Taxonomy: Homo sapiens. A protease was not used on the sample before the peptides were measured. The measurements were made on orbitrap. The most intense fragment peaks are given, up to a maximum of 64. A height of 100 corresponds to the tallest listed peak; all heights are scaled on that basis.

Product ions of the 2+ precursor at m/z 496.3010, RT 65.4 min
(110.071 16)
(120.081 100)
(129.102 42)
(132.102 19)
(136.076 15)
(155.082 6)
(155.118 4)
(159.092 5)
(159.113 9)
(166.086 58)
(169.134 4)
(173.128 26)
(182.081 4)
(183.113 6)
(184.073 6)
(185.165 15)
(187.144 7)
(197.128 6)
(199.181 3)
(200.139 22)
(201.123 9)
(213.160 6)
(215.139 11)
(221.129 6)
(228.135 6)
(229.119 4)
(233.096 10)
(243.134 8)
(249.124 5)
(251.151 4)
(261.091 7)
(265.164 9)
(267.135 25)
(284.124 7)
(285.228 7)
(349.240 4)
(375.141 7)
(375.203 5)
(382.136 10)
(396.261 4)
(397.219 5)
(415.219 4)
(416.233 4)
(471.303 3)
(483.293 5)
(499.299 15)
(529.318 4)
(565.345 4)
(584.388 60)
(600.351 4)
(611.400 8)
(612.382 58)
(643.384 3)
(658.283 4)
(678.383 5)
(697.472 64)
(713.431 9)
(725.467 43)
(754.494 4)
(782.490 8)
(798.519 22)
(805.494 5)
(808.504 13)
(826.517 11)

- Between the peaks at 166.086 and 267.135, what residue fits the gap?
  Measured gap 101.049 versus residue mass 101.048: a match to threonine (T).

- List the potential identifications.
  LTRAGILTF
Certainty: 98%

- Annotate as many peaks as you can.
  166.086: y1, 267.135: y2, 215.139: b2, 499.299: b5, 612.382: b6, 725.467: b7, 826.517: b8, 249.124: y2-H2O, 197.128: b2-H2O, 808.504: b8-H2O, 187.144: a2, 471.303: a5, 584.388: a6, 697.472: a7, 798.519: a8, 120.081: Imm-F